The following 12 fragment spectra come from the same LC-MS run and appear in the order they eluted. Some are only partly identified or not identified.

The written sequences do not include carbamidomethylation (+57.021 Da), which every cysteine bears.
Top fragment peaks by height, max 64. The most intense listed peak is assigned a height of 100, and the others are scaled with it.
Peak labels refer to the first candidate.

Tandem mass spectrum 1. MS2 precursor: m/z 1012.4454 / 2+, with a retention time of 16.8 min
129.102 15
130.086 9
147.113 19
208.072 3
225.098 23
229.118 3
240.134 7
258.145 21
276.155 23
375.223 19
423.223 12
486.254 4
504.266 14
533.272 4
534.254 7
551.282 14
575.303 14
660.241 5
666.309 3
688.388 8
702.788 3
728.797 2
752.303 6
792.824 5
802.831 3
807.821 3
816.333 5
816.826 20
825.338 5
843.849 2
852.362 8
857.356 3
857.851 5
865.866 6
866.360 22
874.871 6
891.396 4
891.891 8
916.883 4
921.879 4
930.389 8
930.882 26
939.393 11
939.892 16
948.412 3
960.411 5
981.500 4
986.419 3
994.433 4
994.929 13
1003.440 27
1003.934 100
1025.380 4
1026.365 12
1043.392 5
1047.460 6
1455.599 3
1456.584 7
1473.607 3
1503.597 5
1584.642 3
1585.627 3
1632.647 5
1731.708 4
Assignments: no ion series assigned
Proposed sequence: unidentified

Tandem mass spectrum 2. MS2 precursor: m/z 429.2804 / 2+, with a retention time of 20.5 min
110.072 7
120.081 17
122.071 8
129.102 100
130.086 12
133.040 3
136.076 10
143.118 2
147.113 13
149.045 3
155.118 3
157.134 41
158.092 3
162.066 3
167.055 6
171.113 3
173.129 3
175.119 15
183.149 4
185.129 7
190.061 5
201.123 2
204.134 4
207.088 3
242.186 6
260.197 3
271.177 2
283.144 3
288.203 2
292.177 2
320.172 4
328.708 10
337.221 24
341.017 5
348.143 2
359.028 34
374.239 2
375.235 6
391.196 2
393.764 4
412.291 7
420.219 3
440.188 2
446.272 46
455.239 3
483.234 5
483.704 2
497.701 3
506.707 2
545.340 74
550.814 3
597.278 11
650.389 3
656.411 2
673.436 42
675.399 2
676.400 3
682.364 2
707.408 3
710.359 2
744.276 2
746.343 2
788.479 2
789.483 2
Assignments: y1 (175.119) | y2 (288.203) | y3 (375.235) | y4 (446.272) | y5 (545.340) | y6 (673.436) | y6++ (337.221) | y7++ (393.764) | b2 (185.129) | b4 (412.291) | y1-NH3 (158.092) | y2-NH3 (271.177) | y6-NH3 (656.411) | y6-NH3++ (328.708) | a2 (157.134) | internal VA-CO (143.118) | internal VA (171.113) | internal SI-CO (173.129) | internal SI (201.123) | internal IK (242.186)
Proposed sequence: AIKVASIR 0.60; alternatively ALKEKIR 0.10

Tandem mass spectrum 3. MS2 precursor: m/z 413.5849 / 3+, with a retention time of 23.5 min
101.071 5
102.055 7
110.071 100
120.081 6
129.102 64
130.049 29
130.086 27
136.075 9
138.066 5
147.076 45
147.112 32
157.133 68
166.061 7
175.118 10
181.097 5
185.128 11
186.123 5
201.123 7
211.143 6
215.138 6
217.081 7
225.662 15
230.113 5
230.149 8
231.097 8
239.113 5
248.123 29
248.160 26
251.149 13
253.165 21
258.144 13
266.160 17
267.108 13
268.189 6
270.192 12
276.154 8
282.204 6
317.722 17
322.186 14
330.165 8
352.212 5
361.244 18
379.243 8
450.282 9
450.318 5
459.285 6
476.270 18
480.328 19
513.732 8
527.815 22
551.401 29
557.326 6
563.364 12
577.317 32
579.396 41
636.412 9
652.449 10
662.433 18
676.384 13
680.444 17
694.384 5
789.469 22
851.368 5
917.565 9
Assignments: no ion series assigned
Proposed sequence: no reliable match

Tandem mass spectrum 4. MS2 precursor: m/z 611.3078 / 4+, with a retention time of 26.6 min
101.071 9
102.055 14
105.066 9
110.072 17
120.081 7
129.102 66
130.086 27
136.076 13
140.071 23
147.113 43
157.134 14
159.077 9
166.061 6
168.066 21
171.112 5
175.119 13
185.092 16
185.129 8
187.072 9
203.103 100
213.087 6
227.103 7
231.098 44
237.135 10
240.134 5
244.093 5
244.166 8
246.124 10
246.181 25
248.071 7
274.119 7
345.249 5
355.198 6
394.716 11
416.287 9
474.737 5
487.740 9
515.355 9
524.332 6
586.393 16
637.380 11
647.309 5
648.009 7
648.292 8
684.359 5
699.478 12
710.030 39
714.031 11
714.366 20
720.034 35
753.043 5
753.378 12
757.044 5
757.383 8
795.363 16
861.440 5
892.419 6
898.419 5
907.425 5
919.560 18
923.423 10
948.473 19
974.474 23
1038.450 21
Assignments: no ion series assigned
Proposed sequence: no reliable match

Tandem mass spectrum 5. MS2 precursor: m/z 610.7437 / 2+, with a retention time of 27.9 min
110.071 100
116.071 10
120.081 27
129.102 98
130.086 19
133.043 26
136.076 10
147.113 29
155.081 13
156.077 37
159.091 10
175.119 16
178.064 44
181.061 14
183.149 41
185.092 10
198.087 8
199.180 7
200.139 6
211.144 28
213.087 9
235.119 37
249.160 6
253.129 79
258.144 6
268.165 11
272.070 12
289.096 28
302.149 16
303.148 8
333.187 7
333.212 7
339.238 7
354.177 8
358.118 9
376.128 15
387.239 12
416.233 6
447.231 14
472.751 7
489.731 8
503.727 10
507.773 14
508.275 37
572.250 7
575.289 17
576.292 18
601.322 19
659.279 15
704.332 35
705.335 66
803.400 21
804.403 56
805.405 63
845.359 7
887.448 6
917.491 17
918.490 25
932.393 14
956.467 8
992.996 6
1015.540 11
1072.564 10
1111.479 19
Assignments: no ion series assigned
Proposed sequence: none found
Seems to contain ions of: FGPLVEQGQSR/2 at m/z 609.32, with y1 (175.119) | b3 (302.149) | y4 (447.231) | y5 (575.289) | y6 (704.332) | y7 (803.400)

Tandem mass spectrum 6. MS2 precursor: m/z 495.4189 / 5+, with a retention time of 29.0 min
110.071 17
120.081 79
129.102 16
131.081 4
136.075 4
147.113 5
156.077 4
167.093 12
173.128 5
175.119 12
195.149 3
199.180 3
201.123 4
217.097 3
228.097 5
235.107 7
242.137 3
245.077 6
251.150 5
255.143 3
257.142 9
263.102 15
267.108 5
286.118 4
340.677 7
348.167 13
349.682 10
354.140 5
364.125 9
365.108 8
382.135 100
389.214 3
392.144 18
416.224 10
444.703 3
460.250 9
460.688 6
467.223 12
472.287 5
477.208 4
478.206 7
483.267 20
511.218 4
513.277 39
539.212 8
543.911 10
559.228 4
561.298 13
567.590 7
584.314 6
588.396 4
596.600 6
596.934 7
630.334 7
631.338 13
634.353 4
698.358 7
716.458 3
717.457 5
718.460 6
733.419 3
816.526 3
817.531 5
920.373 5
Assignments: no ion series assigned
Proposed sequence: unidentified

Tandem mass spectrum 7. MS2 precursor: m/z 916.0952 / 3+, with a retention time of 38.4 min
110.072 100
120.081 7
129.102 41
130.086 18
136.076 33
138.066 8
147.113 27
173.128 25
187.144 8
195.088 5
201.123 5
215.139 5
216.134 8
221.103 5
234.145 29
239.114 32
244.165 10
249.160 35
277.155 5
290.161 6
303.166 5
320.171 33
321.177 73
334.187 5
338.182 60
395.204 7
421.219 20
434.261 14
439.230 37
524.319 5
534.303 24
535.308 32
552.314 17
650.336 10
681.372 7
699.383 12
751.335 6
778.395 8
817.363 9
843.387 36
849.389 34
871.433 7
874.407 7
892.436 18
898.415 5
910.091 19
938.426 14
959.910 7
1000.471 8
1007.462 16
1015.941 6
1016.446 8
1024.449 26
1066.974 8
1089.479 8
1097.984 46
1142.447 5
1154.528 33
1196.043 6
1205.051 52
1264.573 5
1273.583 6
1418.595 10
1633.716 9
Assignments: no ion series assigned
Proposed sequence: not identified

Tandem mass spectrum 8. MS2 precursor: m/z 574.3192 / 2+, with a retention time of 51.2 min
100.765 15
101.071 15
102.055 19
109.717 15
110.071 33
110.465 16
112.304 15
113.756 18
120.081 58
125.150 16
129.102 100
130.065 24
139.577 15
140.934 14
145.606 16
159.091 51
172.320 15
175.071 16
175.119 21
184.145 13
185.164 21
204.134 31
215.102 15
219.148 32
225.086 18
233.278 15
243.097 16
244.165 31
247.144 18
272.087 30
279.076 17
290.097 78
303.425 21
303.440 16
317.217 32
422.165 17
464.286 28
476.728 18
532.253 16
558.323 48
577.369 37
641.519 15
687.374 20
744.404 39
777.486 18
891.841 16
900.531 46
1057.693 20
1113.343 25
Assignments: no ion series assigned
Proposed sequence: unidentified

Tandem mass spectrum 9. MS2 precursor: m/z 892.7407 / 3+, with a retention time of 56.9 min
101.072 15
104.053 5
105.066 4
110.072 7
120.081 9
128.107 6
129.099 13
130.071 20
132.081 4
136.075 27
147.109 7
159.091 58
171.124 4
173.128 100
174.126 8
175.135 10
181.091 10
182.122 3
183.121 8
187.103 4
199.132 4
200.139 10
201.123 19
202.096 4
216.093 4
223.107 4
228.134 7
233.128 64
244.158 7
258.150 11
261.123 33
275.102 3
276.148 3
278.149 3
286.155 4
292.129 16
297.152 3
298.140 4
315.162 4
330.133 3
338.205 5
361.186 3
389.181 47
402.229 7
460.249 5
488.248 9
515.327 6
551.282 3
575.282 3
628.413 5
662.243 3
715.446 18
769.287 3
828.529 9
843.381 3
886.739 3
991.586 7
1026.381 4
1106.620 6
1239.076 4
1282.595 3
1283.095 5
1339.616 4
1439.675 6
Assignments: no ion series assigned
Proposed sequence: none found

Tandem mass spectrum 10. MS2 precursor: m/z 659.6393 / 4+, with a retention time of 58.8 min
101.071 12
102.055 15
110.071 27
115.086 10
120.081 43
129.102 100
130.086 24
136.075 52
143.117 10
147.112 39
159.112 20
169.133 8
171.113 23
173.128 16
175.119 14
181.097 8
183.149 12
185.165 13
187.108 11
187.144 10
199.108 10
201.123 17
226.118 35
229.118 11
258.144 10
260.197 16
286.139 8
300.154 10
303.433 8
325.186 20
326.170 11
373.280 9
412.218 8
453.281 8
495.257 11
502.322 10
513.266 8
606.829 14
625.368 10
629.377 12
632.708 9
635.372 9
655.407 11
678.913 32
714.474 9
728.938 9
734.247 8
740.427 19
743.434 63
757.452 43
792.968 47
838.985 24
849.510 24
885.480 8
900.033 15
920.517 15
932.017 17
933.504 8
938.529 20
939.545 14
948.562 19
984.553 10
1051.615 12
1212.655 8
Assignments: no ion series assigned
Proposed sequence: no confident match

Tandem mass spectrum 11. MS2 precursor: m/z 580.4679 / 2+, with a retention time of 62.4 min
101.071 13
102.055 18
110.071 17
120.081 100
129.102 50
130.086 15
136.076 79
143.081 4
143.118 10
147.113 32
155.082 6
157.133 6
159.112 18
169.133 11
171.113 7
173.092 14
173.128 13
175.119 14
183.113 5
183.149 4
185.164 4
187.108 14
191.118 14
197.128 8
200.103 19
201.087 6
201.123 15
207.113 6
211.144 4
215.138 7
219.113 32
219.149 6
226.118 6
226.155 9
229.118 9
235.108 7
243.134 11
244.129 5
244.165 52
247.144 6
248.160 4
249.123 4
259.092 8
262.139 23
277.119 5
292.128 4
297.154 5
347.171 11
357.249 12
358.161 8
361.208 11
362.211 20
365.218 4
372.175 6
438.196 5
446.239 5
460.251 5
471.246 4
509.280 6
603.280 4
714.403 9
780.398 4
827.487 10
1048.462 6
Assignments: no ion series assigned
Proposed sequence: no reliable match

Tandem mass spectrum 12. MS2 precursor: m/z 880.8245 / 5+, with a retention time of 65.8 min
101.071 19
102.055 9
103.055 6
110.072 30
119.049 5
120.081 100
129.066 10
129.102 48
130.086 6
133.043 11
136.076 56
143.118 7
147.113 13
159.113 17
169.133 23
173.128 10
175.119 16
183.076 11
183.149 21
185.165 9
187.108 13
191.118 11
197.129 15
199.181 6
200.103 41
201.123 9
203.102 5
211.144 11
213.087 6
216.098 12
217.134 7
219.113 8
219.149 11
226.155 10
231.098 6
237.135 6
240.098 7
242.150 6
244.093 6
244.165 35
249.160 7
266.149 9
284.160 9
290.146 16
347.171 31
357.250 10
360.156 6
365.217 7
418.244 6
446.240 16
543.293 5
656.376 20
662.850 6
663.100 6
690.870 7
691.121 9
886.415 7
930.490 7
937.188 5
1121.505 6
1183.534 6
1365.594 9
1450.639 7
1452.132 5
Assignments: no ion series assigned
Proposed sequence: unknown

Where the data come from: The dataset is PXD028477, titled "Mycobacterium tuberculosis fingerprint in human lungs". Species listed for the study: Homo sapiens and Mycobacterium tuberculosis H37Rv. Digestion enzyme: trypsin. Which instrument? Q Exactive HF-X.